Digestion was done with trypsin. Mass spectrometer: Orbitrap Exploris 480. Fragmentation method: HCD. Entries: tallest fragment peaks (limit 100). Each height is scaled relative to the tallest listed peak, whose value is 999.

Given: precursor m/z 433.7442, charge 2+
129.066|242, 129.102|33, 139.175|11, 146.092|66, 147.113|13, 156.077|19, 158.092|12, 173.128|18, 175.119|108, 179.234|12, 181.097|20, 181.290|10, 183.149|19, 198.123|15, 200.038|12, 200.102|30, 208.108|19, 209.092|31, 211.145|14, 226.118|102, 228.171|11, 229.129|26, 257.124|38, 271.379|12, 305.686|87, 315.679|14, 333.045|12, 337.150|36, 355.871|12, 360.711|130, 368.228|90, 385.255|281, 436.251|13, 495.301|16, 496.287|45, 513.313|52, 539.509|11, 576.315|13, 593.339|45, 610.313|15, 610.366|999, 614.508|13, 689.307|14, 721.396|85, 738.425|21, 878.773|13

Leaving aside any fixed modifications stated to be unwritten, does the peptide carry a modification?
No modification to report.

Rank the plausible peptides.
GAQPQPIR (secure)

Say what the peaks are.
- 610.366: y5
- 385.255: y3
- 129.066: b2
- 175.119: y1
- 226.118: int(QP)
- 368.228: y3-NH3
- 305.686: y5(2+)
- 721.396: y6-NH3
- 513.313: y4
- 593.339: y5-NH3
- 496.287: y4-NH3
- 257.124: b3
- 337.150: b4-NH3
- 200.102: int(AQ)
- 229.129: a3
- 738.425: y6
- 183.149: int(PI-CO)
- 495.301: y4-H2O
- 198.123: int(QP-CO)
- 211.145: int(PI)
- 158.092: y1-NH3

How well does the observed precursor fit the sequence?
Calc. m/z 433.7458, error -3.6 ppm.